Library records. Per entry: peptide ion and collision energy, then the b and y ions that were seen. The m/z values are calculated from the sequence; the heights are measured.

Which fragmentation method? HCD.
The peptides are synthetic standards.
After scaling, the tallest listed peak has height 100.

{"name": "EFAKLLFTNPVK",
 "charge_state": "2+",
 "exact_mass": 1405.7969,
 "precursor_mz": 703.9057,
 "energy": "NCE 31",
 "peakList": [[147.113, 46, "y1"], [246.181, 10, "y2"], [277.118, 41, "b2"], [343.234, 70, "y3"], [348.155, 19, "b3"], [457.277, 21, "y4"], [476.250, 14, "b4"], [530.332, 30, "y9++"], [532.792, 5, "b9++"], [558.325, 25, "y5"], [565.850, 32, "y10++"], [581.319, 5, "b10++"], [589.334, 38, "b5"], [639.384, 19, "y11++"], [702.419, 19, "b6"], [705.393, 67, "y6"], [818.477, 100, "y7"], [849.487, 5, "b7"], [931.561, 97, "y8"], [950.535, 6, "b8"], [1059.656, 21, "y9"], [1064.578, 25, "b9"], [1130.693, 22, "y10"], [1260.699, 3, "b11"]]}

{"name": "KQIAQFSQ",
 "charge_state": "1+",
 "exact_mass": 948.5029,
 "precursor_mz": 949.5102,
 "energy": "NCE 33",
 "peakList": [[147.076, 39, "y1"], [234.108, 48, "y2"], [257.161, 44, "b2"], [370.245, 93, "b3"], [381.177, 51, "y3"], [441.282, 87, "b4"], [509.235, 21, "y4"], [569.341, 90, "b5"], [580.273, 20, "y5"], [693.357, 17, "y6"], [716.409, 100, "b6"], [803.441, 55, "b7"]]}

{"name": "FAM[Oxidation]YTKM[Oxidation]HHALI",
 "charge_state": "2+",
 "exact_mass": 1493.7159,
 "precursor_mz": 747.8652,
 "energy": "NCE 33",
 "peakList": [[219.113, 84, "b2"], [245.186, 10, "y2"], [366.148, 67, "b3"], [453.282, 51, "y4"], [529.212, 10, "b4"], [565.295, 15, "y9++"], [590.257, 62, "b9++"], [590.341, 23, "y5"], [625.776, 100, "b10++"], [630.259, 11, "b5"], [638.812, 29, "y10++"], [674.331, 23, "y11++"], [682.318, 48, "b11++"], [737.376, 18, "y6"], [865.471, 16, "y7"], [966.519, 41, "y8"], [1042.448, 35, "b8"], [1129.582, 30, "y9"]]}

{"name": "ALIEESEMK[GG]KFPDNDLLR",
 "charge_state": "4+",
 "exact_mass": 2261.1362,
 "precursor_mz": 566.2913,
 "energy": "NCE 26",
 "peakList": [[175.119, 2, "y1"], [185.128, 26, "b2"], [288.203, 2, "y2"], [298.213, 3, "b3"], [401.287, 4, "y3"], [421.722, 10, "y7++"], [427.255, 1, "b4"], [495.256, 4, "y8++"], [497.598, 3, "y11+++"], [516.314, 3, "y4"], [569.622, 3, "y13+++"], [612.637, 6, "y14+++"], [630.357, 5, "y5"], [655.651, 30, "y15+++"], [680.373, 9, "y10++"], [693.346, 100, "y16+++"], [731.040, 5, "y17+++"], [745.384, 3, "y6"], [745.893, 9, "y11++"], [810.414, 6, "y12++"], [842.437, 28, "y7"], [853.930, 19, "y13++"], [918.451, 36, "y14++"], [982.973, 20, "y15++"], [989.505, 3, "y8"]]}